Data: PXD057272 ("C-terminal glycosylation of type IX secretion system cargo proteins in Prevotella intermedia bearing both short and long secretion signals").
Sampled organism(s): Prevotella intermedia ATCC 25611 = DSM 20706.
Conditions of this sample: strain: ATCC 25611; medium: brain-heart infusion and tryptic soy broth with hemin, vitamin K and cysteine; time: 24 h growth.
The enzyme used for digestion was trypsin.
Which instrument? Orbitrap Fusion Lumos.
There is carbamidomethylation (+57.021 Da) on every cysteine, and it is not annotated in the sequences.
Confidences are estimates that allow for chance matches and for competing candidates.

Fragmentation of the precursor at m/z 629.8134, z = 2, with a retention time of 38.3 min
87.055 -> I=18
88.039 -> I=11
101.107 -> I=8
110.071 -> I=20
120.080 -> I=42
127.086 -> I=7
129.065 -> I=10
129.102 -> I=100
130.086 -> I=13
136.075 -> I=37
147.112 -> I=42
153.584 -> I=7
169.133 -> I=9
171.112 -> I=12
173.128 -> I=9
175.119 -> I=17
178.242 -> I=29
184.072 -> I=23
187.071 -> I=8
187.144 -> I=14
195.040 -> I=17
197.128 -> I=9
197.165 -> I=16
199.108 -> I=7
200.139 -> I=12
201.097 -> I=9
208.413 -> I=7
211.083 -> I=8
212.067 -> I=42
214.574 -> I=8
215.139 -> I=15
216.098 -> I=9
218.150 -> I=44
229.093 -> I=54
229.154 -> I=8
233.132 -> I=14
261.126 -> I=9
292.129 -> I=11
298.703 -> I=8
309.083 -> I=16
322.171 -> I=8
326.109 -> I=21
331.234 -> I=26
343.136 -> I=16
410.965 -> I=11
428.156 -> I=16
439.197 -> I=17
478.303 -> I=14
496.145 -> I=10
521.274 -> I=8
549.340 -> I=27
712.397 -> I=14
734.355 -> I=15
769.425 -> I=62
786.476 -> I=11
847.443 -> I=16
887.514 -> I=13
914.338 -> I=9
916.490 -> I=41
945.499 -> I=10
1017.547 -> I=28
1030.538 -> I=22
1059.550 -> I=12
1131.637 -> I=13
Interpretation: NNNFGYAFIAK
Estimated probability: 99%
Modifications: none
Formula: C59H83N15O16
Calculated mass: 1257.6142 Da
Bond coverage: 9 of 10
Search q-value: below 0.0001
Measured neutral mass: 1257.612 Da
Order taken from the database: none
What each peak is:
mz,ion
147.112,y1+
218.150,y2+
331.234,y3+
478.303,y4+
549.340,y5+
712.397,y6+
769.425,y7+
916.490,y8+
1030.538,y9+
229.093,b2+
343.136,b3+
129.102,y1-H2O+
130.086,y1-NH3+
200.139,y2-H2O+
211.083,b2-H2O+
212.067,b2-NH3+
326.109,b3-NH3+
87.055,a1+
201.097,a2+
292.129,internal GYA
439.197,internal FGYA
101.107,imm. K
120.080,imm. F
136.075,imm. Y